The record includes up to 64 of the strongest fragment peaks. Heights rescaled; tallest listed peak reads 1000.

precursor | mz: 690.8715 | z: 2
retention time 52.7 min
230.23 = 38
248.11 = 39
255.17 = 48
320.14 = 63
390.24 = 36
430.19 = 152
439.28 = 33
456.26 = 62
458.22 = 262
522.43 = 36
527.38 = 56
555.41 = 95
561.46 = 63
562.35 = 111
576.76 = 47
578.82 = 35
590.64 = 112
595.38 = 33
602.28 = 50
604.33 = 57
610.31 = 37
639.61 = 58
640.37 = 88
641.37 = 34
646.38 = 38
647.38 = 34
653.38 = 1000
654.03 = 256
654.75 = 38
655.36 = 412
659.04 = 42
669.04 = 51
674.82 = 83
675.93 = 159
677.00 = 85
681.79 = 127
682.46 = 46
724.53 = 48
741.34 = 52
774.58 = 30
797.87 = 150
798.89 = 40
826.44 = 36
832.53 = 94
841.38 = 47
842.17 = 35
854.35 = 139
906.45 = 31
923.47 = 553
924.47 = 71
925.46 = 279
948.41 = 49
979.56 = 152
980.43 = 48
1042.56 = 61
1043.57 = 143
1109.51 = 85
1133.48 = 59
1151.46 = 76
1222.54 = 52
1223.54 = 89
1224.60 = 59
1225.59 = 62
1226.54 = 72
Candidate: [+229.1629]-C[+125.0477]PWLAPSPR, 99%
PTMs: a TMT 6/10/11-plex tag on the N-terminus and N-ethylmaleimide on C1 | Chemical formula: C61[13C]4H98N15[15N]O15S | Theoretical neutral mass: 1379.7223 Da | Precursor mass error: +4.5 ppm | Intensity explained: 31% | Bond coverage: 6 of 8 | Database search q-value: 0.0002 | Species: Mus musculus | Measured neutral mass: 1379.728 Da | Residues the ladder does not order: P6-S7, P8-R9
Peaks accounted for:
| m/z | ion |
|---|---|
| 430.19 | a1 |
| 439.28 | y4-NH3 |
| 456.26 | y4 |
| 458.22 | b1 |
| 555.41 | b2 |
| 640.37 | y6 |
| 641.37 | y6 M+1 |
| 681.79 | parent-H2O++ |
| 741.34 | b3 |
| 854.35 | b4 |
| 906.45 | y8-NH3 |
| 923.47 | y8 |
| 924.47 | y8 M+1 |
| 925.46 | b5 |
| 1109.51 | b7 |

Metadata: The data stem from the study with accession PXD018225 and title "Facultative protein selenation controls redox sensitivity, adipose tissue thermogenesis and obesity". The sample derives from Mus musculus. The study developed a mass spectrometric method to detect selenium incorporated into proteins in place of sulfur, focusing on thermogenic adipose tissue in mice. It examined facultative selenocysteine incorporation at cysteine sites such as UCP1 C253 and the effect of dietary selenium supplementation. Tissue homogenized with TCEP and iodoacetamide or NEM alkylation, LysC/trypsin digestion, C18 SPE; nanoLC C18 180 min gradient, data-dependent MS/MS on Orbitrap (Fusion/Velos), some experiments with TMT SPS-MS3 quantitation. The enzyme used for digestion was trypsin. Which instrument and fragmentation? LTQ Orbitrap Velos and CID. The fragment scans are low resolution (about ±0.5 m/z).